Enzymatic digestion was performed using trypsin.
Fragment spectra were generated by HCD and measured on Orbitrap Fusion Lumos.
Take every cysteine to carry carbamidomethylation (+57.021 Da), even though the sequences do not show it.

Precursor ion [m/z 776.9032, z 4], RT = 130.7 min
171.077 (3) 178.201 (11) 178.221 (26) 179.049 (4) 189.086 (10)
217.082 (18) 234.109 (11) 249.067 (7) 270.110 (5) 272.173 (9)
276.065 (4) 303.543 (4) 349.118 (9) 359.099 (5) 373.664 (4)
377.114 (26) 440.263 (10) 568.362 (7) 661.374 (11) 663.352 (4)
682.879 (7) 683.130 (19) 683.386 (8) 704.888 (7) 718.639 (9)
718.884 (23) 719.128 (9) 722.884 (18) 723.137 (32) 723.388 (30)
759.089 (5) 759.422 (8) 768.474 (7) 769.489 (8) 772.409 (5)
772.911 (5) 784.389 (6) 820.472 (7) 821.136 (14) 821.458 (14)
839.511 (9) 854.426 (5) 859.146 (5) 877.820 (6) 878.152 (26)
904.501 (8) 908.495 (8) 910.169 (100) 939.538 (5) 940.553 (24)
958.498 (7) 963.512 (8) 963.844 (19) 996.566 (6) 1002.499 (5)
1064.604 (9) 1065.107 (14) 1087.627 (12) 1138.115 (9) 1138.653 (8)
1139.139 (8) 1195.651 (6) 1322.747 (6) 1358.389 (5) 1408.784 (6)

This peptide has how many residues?
It contains 27 residues.

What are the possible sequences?
TDCPGDALFHLLRTWPHFTATVKPRPA
Probability correct: 0.99

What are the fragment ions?
- 910.169: y24 3+
- 723.137: y25 4+ iso1
- 723.388: y25 4+ iso2
- 377.114: b3
- 940.553: y9
- 683.130: y24 4+ iso1
- 963.844: y25 3+ iso1
- 722.884: y25 4+
- 217.082: b2
- 1065.107: y18 2+ iso1
- 1087.627: y10
- 661.374: y12 2+
- 189.086: a2
- 440.263: y4
- 839.511: y8
- 349.118: a3
- 1064.604: y18 2+
- 759.422: y19 3+ iso1
- 683.386: y24 4+ iso2
- 963.512: y25 3+
- 682.879: y24 4+
- 820.472: y21 3+
- 768.474: y7
- 568.362: y5
- 877.820: y23 3+
- 759.089: y19 3+
- 939.538: y16 2+
- 270.110: PGD internal
- 772.409: precursor-H2O 4+
- 359.099: b3-H2O
- 276.065: DC internal